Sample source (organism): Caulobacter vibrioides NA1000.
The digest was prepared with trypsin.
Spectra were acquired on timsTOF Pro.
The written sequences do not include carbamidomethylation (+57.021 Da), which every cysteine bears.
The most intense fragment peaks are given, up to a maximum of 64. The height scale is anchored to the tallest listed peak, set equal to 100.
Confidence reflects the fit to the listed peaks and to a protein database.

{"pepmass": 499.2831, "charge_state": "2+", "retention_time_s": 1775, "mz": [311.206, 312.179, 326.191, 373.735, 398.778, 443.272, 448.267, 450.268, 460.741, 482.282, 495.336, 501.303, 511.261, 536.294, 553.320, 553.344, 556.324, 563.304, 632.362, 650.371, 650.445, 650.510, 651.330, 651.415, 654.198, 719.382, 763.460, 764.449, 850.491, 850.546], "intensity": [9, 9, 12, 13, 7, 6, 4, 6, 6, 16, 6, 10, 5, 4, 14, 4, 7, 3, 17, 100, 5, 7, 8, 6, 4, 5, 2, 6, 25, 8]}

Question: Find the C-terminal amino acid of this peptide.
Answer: R, arginine.

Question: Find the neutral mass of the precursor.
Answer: 996.552 Da, found by subtracting 1.00728 from the m/z and multiplying the difference by 2.

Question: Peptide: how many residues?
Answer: Peptide length = 9 residues.

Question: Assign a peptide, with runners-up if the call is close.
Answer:
* FSLPAGLHR: 99%

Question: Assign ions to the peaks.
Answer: y2 (312.179); y4 (482.282); y5-NH3 (536.294); y5 (553.320); y6 (650.371); y7 (763.460); y8 (850.491)

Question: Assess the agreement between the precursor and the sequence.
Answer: Computed m/z 499.2825, giving +1.1 ppm error.

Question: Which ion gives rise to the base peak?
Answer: At m/z 650.371 the ion is y6, which denotes the last 6 residues (PAGLHR), charge 1+.

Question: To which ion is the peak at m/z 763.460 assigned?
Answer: What appears at m/z 763.460 is y7, namely the last 7 residues (LPAGLHR), charge 1+.

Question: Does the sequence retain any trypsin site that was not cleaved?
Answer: No, none.